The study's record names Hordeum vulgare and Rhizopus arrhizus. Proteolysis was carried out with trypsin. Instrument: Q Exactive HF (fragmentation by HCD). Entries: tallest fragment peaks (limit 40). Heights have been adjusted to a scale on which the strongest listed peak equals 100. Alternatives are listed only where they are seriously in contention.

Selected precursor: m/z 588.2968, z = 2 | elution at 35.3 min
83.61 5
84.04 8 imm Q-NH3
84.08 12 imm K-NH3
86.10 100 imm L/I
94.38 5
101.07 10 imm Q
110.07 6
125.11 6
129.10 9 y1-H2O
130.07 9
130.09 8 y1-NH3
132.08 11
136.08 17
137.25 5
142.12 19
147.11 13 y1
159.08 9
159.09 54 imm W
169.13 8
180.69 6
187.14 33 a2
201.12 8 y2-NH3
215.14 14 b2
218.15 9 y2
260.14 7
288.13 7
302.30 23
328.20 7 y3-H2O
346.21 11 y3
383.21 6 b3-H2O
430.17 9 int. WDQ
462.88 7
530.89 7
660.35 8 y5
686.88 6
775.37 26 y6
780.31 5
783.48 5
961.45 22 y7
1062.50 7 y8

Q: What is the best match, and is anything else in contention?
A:
  LTWDQWQAK (confident)

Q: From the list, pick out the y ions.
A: y1, y2, y3, y5, y6, y7 and y8.

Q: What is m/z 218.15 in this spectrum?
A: The peak at m/z 218.15 comes from y2, that is, the last 2 residues (AK), charge 1+.

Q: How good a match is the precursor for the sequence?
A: The m/z should be 588.2958 in theory, so the error is +1.6 ppm.